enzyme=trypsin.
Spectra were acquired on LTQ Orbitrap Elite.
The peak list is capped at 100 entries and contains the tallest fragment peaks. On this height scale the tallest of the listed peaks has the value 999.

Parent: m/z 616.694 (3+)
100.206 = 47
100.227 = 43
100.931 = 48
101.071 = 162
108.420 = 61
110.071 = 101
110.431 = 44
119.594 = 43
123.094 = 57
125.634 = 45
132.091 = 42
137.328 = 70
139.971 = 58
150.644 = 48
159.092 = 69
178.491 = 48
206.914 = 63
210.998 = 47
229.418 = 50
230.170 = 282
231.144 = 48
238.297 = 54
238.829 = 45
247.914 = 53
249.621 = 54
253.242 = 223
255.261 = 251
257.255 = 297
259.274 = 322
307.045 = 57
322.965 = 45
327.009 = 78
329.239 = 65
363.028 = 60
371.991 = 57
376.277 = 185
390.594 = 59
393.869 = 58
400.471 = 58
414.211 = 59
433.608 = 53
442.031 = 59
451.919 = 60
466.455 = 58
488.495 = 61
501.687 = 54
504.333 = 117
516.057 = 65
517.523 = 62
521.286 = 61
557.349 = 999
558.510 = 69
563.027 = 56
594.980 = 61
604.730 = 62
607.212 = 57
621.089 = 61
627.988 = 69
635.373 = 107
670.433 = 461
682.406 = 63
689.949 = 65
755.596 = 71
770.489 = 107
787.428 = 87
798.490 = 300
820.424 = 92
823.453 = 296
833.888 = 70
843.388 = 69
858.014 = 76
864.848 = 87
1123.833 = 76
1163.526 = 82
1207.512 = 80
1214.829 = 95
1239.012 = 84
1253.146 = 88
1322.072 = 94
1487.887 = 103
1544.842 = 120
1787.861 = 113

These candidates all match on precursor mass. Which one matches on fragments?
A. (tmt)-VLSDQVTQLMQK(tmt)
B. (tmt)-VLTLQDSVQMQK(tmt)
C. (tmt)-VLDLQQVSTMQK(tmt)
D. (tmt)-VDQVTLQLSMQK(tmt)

C = (tmt)-VLDLQQVSTMQK(tmt). Matches among the b and y ions: 4 for A, 4 for B, 8 for C and 4 for D.

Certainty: firm
Fragment annotation: y_1 at 376.28 | y_2 at 504.33 | y_3 at 635.37 | y_5 at 823.45 | b_1 at 329.24 | b_3 at 557.35 | b_4 at 670.43 | b_5 at 798.49 | immonium Q at 101.07 | tag ion at 230.17